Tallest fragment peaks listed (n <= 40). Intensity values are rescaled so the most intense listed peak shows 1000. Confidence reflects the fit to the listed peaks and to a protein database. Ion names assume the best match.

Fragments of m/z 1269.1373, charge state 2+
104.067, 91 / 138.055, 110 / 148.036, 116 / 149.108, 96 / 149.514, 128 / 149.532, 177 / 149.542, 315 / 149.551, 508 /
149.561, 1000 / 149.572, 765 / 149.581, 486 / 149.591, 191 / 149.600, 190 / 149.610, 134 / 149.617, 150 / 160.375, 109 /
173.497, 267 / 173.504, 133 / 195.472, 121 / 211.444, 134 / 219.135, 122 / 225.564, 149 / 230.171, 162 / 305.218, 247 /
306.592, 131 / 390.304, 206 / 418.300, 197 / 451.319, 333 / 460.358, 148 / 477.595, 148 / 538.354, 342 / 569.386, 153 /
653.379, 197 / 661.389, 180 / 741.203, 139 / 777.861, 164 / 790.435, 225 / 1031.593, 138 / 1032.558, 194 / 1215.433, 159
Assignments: 451.32: y1 +K[TMTpro], 538.35: y2 +S, 653.38: y3 +D, 418.30: b1 +[TMTpro]-I, 661.39: b3 +NE, 790.44: b4 +E, 1032.56: b6 +LE, 390.30: a1, 305.22: tag ion
Top hit: [TMTpro]-INEELESQYQQSMDSK[TMTpro], probability 0.90
Modifications: a TMTpro tag on the N-terminus and a TMTpro tag on K16 | Monoisotopic mass: 2536.2612 Da | Stretches of unproven order: N2-E3, L5-E6, S7-M13

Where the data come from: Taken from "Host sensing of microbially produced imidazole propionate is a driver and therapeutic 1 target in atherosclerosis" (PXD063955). The analysed material came from Mus musculus. The sample was digested using trypsin. Mass spectrometer Orbitrap Fusion, fragmentation HCD.